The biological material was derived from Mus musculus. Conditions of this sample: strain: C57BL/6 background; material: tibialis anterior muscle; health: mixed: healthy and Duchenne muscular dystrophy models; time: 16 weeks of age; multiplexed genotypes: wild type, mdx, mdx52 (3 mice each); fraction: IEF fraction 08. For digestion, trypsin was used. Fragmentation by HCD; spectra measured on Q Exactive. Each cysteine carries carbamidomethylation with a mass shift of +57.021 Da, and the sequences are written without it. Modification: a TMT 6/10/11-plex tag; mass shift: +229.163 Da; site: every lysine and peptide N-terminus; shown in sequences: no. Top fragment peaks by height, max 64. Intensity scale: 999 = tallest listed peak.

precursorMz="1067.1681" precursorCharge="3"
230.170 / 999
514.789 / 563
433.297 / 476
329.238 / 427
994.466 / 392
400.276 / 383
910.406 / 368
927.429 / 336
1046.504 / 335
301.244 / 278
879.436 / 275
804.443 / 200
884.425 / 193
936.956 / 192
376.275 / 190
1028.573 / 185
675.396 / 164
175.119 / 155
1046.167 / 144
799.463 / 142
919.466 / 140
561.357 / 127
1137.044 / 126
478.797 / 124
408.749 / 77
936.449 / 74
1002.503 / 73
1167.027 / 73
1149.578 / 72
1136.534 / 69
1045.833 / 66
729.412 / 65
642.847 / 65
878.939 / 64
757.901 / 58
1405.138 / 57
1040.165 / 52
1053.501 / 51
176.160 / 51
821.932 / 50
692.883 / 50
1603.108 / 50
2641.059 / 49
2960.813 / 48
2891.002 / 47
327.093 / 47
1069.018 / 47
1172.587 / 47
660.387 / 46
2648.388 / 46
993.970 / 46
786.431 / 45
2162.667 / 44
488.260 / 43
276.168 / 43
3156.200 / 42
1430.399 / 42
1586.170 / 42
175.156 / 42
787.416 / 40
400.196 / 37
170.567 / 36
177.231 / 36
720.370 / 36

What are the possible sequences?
{"VAPYRPDQQVEEDDDFM[Oxidation]DENQGK": "99%"}

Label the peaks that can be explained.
{"376.275": "y1", "433.297": "y2", "561.357": "y3", "675.396": "y4", "804.443": "y5", "919.466": "y6", "329.238": "b1", "400.276": "b2", "660.387": "b4", "408.749": "b5^2", "1028.573": "b7", "514.789": "b7^2", "642.847": "b9^2", "878.939": "b13^2", "936.449": "b14^2", "993.970": "b15^2", "786.431": "y5-H2O", "787.416": "y5-NH3", "1002.503": "y7-CH4SO", "1149.578": "y8-CH4SO", "799.463": "b5-NH3", "301.244": "a1", "1045.833": "precursor-CH4SO^3", "488.260": "internal-APYR", "230.170": "tag ion", "1046.167": "precursor-CH4SO^3 13C", "1046.504": "precursor-CH4SO^3 13C2"}